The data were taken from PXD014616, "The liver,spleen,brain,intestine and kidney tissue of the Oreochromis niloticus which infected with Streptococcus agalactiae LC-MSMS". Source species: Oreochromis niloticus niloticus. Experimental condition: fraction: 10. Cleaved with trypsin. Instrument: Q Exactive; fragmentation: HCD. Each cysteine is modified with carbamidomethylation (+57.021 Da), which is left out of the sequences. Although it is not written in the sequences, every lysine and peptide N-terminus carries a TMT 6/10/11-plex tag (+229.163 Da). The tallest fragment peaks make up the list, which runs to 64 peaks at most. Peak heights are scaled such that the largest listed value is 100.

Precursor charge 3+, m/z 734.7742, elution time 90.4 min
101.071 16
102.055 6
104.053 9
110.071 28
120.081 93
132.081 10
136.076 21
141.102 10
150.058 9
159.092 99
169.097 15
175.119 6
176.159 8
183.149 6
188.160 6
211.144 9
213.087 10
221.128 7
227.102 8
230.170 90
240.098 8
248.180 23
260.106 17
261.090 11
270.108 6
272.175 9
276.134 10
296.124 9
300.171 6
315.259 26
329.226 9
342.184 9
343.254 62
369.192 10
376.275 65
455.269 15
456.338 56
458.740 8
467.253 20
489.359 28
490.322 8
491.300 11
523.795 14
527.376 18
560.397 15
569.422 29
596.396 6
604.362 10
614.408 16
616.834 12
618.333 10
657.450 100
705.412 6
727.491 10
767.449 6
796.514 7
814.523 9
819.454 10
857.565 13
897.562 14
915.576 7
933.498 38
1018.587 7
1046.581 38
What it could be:
#1 IFNTNNLWISLPAIK, probability 99%
Formula: C99[13C]8H170N22[15N]2O25; Theoretical neutral mass: 2201.2978 Da; Error: +1.3 ppm; Explained intensity: 60%; Backbone bonds with an ion: 12 of 14; Protein: UTP--glucose-1-phosphate uridylyltransferase (UGP2, A0A669EL80); Protein's organism: Oreochromis niloticus; Order not fixed by the main ion series: W8-I9, S10-L11
Fragment matches: 376.28: y1; 489.36: y2; 560.40: y3; 657.45: y4; 329.23: y4^2+; 857.57: y6; 343.25: b1; 490.32: b2; 604.36: b3; 705.41: b4; 819.45: b5; 933.50: b6; 1046.58: b7; 315.26: a1; 1018.59: a7; 141.10: internal PA-CO; 169.10: internal PA; 183.15: internal LP-CO; 211.14: internal LP; 272.18: internal LW-CO; 300.17: internal LW; 120.08: immonium F; 159.09: immonium W; 230.17: cleaved tag